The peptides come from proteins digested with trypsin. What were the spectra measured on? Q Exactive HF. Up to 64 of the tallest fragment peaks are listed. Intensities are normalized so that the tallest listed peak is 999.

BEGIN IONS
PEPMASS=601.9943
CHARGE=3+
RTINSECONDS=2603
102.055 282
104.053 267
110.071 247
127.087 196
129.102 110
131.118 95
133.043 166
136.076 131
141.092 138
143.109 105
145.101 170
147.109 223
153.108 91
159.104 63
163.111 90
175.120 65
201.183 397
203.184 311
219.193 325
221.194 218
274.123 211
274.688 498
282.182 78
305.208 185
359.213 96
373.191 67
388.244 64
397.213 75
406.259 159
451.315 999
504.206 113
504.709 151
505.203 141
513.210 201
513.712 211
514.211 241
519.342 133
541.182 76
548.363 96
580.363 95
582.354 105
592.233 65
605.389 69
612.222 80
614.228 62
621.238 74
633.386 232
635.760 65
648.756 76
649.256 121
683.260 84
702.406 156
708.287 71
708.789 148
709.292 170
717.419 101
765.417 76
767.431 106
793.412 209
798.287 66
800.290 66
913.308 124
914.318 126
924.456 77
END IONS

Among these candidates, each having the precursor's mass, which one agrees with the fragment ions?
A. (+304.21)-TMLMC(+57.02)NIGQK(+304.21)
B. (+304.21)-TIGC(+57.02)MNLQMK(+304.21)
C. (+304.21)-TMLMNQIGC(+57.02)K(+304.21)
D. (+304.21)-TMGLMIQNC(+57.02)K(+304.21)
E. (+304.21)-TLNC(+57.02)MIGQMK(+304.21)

E

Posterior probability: 0.99
Labelled peaks: 451.315 is y1, 104.053 is Imm-M, 633.386 is b3, 793.412 is b4, 305.208 is whole tag, 133.043 is Imm-C(cam), 406.259 is b1, 519.342 is b2, 767.431 is y4, 582.354 is y2, 924.456 is b5, 765.417 is a4, 605.389 is a3